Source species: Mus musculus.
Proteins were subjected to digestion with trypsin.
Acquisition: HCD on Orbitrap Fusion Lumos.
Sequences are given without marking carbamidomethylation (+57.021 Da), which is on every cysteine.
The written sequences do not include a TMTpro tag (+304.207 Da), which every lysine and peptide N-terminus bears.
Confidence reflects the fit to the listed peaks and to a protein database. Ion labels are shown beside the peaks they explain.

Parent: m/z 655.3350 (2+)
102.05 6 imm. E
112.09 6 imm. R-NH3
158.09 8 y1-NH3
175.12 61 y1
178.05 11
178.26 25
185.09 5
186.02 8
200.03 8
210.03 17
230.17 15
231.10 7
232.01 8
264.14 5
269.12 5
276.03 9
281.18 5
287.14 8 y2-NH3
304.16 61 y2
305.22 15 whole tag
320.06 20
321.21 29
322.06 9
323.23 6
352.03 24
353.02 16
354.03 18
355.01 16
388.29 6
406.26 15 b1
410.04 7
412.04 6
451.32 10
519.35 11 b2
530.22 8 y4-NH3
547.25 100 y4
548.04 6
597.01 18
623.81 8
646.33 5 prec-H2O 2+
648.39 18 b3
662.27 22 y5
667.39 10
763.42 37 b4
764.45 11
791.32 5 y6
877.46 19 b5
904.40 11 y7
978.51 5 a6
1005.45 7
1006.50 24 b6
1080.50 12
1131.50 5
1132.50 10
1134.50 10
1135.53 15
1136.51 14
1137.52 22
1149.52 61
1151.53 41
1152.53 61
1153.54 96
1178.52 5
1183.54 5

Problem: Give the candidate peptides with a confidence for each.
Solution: TLEDNEER
Assignment confidence: confident, 99%

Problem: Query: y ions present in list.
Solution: y1, y2, y4, y5, y6 and y7.